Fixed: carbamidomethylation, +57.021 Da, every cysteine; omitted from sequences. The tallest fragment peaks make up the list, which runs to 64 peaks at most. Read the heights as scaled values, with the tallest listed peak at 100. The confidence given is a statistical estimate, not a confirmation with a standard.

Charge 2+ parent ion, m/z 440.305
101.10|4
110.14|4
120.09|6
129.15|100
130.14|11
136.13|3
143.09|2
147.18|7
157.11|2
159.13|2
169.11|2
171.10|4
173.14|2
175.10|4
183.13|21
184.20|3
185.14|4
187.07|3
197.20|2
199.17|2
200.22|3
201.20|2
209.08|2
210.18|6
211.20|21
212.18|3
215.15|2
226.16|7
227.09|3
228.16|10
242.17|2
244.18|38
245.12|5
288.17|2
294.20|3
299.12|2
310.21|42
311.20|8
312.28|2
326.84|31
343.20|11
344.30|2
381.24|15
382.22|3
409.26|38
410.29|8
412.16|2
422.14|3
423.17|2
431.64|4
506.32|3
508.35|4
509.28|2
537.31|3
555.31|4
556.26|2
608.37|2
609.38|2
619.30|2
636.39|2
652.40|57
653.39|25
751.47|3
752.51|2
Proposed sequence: KVPLVVPK
How sure: 0.99
PTMs: none
Chemical formula: C43H78N10O9
Calculated mass: 878.5953 Da
Bond coverage: 6 of 7
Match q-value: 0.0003
Observed mass: 878.595 Da
Assigned peaks:
a1	101.10
y1-18	129.15
y1	147.18
a2	200.22
b2-18	210.18
b2-17	211.20
y2-18	226.16
b2	228.16
y2	244.18
y6^2	326.84
y3	343.20
b5	537.31
y5	555.31
y5+i	556.26
b6	636.39
y6	652.40
y6+i	653.39
y7	751.47

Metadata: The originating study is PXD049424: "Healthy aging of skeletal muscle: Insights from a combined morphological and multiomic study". Organism of origin: Homo sapiens. The sample: material: skeletal muscle biopsy; clinical group: healthy (no neuromuscular disorder); extract: whole tissue protein lysate, tryptic digest. The digest was prepared with trypsin. Which instrument and fragmentation? Orbitrap Fusion Lumos and HCD. Low-resolution MS/MS; allow 0.5 m/z on fragment masses.